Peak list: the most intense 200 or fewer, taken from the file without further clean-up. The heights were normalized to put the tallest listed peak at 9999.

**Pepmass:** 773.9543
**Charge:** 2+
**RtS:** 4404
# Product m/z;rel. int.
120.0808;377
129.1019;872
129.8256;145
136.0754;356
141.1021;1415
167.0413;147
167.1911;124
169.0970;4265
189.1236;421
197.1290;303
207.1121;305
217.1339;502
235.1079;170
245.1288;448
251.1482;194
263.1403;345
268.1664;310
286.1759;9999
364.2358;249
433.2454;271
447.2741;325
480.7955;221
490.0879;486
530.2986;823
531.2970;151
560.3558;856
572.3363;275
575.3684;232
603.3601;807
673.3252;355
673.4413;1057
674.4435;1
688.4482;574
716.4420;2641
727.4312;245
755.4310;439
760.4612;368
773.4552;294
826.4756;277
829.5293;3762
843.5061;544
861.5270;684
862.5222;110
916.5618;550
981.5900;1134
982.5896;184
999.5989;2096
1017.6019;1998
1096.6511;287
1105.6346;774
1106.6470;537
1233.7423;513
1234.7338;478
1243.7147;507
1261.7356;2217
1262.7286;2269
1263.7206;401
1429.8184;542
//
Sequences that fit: {"GVPVLHLISTPFPAV": 0.99}
Mods: none | Chemical formula: C75H119N17O18 | Matched intensity: 82% | From protein: Glutaminyl-peptide cyclotransferase-like protein (QPCTL, Q9NXS2) | Location: 335-349 | Organism: Homo sapiens | Observed mass: 1545.894 Da
Matched peaks:
* 189.1236 = y2
* 286.1759 = y3
* 433.2454 = y4
* 530.2986 = y5
* 603.3601 = b6
* 716.4420 = b7
* 829.5293 = b8
* 916.5618 = b9
* 1017.6019 = b10
* 1261.7356 = b12
* 1429.8184 = b14
* 268.1664 = y3-H2O
* 999.5989 = b10-H2O
* 1096.6511 = b11-H2O
* 1243.7147 = b12-H2O
* 129.1019 = a2
* 575.3684 = a6
* 688.4482 = a7
* 1233.7423 = a12
* 141.1021 = int(PA-CO)
* 169.0970 = int(PA)
* 197.1290 = int(VP)
* 217.1339 = int(PF-CO)
* 245.1288 = int(PF)
* 251.1482 = int(LH)
* 364.2358 = int(LHL)
* 447.2741 = int(PVLH)
* 560.3558 = int(PVLHL)
* 673.4413 = int(PVLHLI)
* 120.0808 = immonium F
* 531.2970 = y5 M+1
* 674.4435 = int(PVLHLI) M+1
* 1262.7286 = b12 M+1

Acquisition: Taxon: Homo sapiens. Sample conditions: strain: C1R.B*07:02; material: B-lymphoblastoid cells; genotype: transfected with HLA-B*07:02; treatment: uninfected; extract: HLA class I peptides immunopurified with W6/32 antibody; fraction: pool 7. Protease digestion: not performed. For these measurements the instrument was Q Exactive.